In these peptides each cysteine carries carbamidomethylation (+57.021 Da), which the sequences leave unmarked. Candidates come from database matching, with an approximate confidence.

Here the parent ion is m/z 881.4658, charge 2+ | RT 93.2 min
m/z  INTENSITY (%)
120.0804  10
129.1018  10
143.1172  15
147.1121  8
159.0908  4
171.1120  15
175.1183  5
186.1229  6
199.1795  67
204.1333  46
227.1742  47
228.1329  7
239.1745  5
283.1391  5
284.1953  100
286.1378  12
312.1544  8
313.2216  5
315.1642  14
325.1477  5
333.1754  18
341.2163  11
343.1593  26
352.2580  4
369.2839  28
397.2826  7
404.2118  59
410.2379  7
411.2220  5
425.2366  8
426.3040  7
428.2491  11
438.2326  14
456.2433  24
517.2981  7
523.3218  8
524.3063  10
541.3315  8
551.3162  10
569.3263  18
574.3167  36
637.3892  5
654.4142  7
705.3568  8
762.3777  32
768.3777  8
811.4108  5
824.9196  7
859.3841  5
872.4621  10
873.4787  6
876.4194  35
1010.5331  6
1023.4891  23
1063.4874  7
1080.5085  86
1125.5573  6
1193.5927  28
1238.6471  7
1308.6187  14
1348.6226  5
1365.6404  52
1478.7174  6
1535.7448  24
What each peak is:
m/z 147.1121: y1
m/z 204.1333: y2
m/z 333.1754: y3
m/z 404.2118: y4
m/z 517.2981: y5
m/z 574.3167: y6
m/z 705.3568: y7
m/z 762.3777: y8
m/z 876.4194: y9
m/z 1023.4891: y10
m/z 1080.5085: y11
m/z 1193.5927: y12
m/z 1308.6187: y13
m/z 1365.6404: y14
m/z 1478.7174: y15
m/z 1535.7448: y16
m/z 768.3777: y16^2
m/z 824.9196: y17^2
m/z 227.1742: b2
m/z 284.1953: b3
m/z 397.2826: b4
m/z 569.3263: b6
m/z 129.1018: y1-H2O
m/z 186.1229: y2-H2O
m/z 315.1642: y3-H2O
m/z 1063.4874: y11-NH3
m/z 1348.6226: y14-NH3
m/z 551.3162: b6-H2O
m/z 199.1795: a2
m/z 369.2839: a4
m/z 541.3315: a6
m/z 872.4621: parent-H2O^2
m/z 143.1172: int(LG-CO)
m/z 171.1120: int(LG)
m/z 228.1329: int(GLG)
m/z 286.1378: int(LGD)
m/z 341.2163: int(LGLG)
m/z 343.1593: int(GLGD)
m/z 120.0804: F immonium
Candidate: ILGLGDLGFNGMGIAEGK
ID confidence: 99%
Chemical formula: C78H128N20O24S | Share of listed intensity explained: 84% | Cleavages seen: 17 of 17 | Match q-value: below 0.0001 | Neutral mass: 1760.917 Da | Order taken from the database: none

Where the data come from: This one is from Marchantia polymorpha. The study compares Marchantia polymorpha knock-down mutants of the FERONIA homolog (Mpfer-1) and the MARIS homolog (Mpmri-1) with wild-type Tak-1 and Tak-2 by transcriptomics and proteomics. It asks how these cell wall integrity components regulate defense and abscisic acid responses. Sample details: run type: fraction series; material: thallus with rhizoids; pooled conditions: Tak-1, Tak-2, Mpfer-1, Mpmri-1; extract: strong cation exchange fractionation; fraction: SCX fraction 8. enzyme=trypsin. For these measurements the instrument was Q Exactive Plus and fragmentation was done by HCD.